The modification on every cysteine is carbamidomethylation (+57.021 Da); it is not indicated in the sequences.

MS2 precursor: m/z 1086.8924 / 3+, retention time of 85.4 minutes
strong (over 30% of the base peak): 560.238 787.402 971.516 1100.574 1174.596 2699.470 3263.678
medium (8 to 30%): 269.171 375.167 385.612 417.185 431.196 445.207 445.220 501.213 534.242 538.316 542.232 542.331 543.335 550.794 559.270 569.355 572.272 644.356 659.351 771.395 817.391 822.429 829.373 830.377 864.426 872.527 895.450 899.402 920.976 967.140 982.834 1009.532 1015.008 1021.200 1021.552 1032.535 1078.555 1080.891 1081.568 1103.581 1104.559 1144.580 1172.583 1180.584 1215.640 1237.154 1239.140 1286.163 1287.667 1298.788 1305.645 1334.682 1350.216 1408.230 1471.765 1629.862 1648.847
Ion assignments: int MDK (375.167) | int ADLM (431.196) | b4 (445.207) | b5-H2O (542.232) | y5-H2O (542.331) | b10++ (550.794) | b5 (560.238) | y12++ (644.356) | b14++ (771.395) | b7 (787.402) | b16++ (864.426) | b17++ (920.976) | b9 (971.516) | y19-NH3++ (1015.008) | y9 (1032.535) | b20++ (1078.555) | p-H2O+++ (1080.891) | b10 (1100.574) | y10 (1103.581) | y21++ (1144.580) | y11 (1174.596) | y24++ (1286.163) | y12 (1287.667) | y25++ (1350.216) | y25 (2699.470)
Sequence: AEIMDKVIAELQEAADLMLAADDKNVTVNK
Probability: 0.90
Modifications: none
Calculated monoisotopic mass: 3257.6523 Da
Precursor error: +0.9 ppm
Bonds covered: 13 of 29
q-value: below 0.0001
Protein's organism: Flavobacterium johnsoniae
Observed mass: 3257.655 Da
Residues the ladder does not order: A1-M4, I8-A9, L11-A14, A15-D16, D22-K30

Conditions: Sample source (organism): Flavobacterium johnsoniae. The sample: medium: CYE medium. Proteolytic enzyme: trypsin. Measured on timsTOF Pro.